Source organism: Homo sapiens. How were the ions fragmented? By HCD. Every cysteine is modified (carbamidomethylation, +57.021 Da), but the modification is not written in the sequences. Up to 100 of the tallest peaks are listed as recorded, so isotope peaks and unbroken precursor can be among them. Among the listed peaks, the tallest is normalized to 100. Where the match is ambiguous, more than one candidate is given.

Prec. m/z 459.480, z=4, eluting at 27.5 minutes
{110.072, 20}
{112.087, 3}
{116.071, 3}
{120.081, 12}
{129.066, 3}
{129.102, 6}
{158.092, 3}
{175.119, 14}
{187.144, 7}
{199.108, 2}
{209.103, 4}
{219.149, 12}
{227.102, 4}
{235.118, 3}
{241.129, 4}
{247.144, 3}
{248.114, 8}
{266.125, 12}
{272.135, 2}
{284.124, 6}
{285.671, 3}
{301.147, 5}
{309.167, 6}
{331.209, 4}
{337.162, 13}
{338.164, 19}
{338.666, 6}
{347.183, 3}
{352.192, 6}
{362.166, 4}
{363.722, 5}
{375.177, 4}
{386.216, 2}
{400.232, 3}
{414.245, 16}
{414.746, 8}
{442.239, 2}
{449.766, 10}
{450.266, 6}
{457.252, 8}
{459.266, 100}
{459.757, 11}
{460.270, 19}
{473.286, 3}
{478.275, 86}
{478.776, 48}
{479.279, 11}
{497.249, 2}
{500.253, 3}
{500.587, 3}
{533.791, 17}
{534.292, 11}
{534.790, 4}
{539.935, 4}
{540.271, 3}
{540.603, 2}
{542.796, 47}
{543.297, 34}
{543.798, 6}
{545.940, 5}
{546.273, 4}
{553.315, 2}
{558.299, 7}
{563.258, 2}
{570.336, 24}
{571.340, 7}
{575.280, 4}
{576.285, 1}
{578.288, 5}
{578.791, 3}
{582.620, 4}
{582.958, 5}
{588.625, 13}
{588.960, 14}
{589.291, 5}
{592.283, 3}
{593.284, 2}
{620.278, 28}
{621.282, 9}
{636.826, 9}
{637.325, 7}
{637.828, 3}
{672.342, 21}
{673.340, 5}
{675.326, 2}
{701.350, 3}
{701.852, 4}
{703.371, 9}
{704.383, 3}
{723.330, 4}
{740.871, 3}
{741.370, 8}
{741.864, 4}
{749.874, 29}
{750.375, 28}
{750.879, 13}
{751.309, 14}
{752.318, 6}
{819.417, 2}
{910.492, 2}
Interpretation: AGAHPEGMEGATRPGLQR
Reliability: 0.99
PTMs: none; Molecular formula: C75H123N27O25S; Intensity explained: 64%; Bonds covered: 15 of 17; Order not fixed by the main ion series: G15-Q17
Identified fragments:
110.072: immonium H
112.087: immonium R-NH3
129.066: b2
158.092: y1-NH3
175.119: y1
199.108: int(PE-CO)
209.103: int(AH)
227.102: int(PE)
235.118: int(HP)
266.125: int(GAH)
284.124: int(PEG)
285.671: y5++
309.167: a4
337.162: b4
363.722: y6++
386.216: int(GATR)
414.245: y7++
414.746: y7++ iso1
449.766: y8++
450.266: y8++ iso1
473.286: y4
478.275: y9++
478.776: y9++ iso1
479.279: y9++ iso2
500.253: y14+++
500.587: y14+++ iso1
533.791: y10-H2O++
534.292: y10-H2O++ iso1
534.790: y10-H2O++ iso2
542.796: y10++
543.297: y10++ iso1
543.798: y10++ iso2
545.940: y15+++
546.273: y15+++ iso1
563.258: b6
570.336: y5
571.340: y5 iso1
588.625: y17+++
588.960: y17+++ iso1
589.291: y17+++ iso2
592.283: a7
593.284: a7 iso1
620.278: b7
621.282: b7 iso1
636.826: y12++
637.325: y12++ iso1
637.828: y12++ iso2
701.350: y13++
701.852: y13++ iso1
740.871: y14-H2O++
741.370: y14-NH3++
749.874: y14++
750.375: y14++ iso1
750.879: y14++ iso2